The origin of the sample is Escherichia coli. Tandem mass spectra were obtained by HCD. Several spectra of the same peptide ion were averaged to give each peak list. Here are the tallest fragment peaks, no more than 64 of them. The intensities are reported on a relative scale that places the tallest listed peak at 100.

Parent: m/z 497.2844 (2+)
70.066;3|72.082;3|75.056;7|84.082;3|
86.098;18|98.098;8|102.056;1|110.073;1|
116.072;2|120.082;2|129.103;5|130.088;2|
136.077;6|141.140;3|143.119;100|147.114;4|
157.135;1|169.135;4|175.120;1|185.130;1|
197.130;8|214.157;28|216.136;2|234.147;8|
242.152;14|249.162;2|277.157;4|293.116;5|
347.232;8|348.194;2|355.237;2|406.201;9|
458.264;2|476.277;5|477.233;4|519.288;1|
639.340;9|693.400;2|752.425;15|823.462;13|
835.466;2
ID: (cam)-IALYELSK (prob. 0.99)
Modified residues: carbamidomethylation on the N-terminus; Intensity explained: 86%; Bonds covered: 7 of 7; Source protein: Transcription antitermination protein NusB (nusB, P0A780); Stretches of unproven order: none
Matched peaks: [(84.08, "K-NH3 immonium"), (86.10, "L/I immonium"), (102.06, "E immonium"), (129.10, "y1-H2O"), (130.09, "y1-NH3"), (136.08, "Y immonium"), (143.12, "a1"), (147.11, "y1"), (157.14, "AL-CO internal"), (185.13, "AL internal"), (214.16, "a2"), (216.14, "y2-H2O"), (234.15, "y2"), (242.15, "b2"), (249.16, "LY-CO internal"), (277.16, "LY internal"), (293.12, "YE internal"), (347.23, "y3"), (348.19, "ALY internal"), (355.24, "b3"), (406.20, "LYE internal"), (458.26, "y4-H2O"), (476.28, "y4"), (477.23, "ALYE internal"), (519.29, "LYEL internal"), (639.34, "y5"), (752.43, "y6"), (823.46, "y7")]